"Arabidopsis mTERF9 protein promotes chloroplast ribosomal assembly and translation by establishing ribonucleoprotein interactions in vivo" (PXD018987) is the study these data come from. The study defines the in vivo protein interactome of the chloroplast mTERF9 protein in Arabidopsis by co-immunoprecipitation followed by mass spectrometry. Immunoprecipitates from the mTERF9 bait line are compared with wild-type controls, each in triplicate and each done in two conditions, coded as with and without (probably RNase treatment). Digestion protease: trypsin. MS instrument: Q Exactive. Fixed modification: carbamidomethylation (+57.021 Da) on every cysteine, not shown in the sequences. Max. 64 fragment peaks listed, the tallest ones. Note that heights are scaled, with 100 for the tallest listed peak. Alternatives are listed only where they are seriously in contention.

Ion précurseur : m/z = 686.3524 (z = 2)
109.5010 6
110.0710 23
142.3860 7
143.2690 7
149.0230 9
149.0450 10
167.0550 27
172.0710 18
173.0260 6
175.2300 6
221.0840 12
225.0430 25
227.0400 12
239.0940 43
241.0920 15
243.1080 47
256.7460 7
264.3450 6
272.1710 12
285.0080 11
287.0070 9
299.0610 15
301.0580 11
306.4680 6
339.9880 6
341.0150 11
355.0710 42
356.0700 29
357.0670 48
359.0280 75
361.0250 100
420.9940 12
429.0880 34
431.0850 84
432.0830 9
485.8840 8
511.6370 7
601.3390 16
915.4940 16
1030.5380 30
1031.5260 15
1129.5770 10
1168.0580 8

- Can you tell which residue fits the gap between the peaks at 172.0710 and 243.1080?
  The two peaks differ by 71.0370; this matches alanine (A), residue mass 71.0371.

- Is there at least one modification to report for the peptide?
  Negative.

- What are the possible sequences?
  #1 NGAVDSQVKSNPR [0.99]

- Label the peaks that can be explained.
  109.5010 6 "?"
110.0710 23 "?"
142.3860 7 "?"
143.2690 7 "?"
149.0230 9 "?"
149.0450 10 "?"
167.0550 27 "?"
172.0710 18 "b2"
173.0260 6 "?"
175.2300 6 "?"
221.0840 12 "?"
225.0430 25 "?"
227.0400 12 "?"
239.0940 43 "?"
241.0920 15 "?"
243.1080 47 "b3"
256.7460 7 "?"
264.3450 6 "?"
272.1710 12 "y2"
285.0080 11 "?"
287.0070 9 "?"
299.0610 15 "?"
301.0580 11 "?"
306.4680 6 "?"
339.9880 6 "?"
341.0150 11 "?"
355.0710 42 "?"
356.0700 29 "?"
357.0670 48 "?"
359.0280 75 "?"
361.0250 100 "?"
420.9940 12 "?"
429.0880 34 "?"
431.0850 84 "?"
432.0830 9 "?"
485.8840 8 "?"
511.6370 7 "?"
601.3390 16 "y5"
915.4940 16 "y8"
1030.5380 30 "?"
1031.5260 15 "?"
1129.5770 10 "?"
1168.0580 8 "?"

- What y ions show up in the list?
  y2, y5 and y8.

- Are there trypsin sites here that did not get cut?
  Cleavage was missed after K9, for a total of 1.

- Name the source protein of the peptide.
  Large ribosomal subunit protein uL2cz/uL2cy (rpl2-A, P56791), residues 15 to 27 (other genes whose proteins hold it: 1).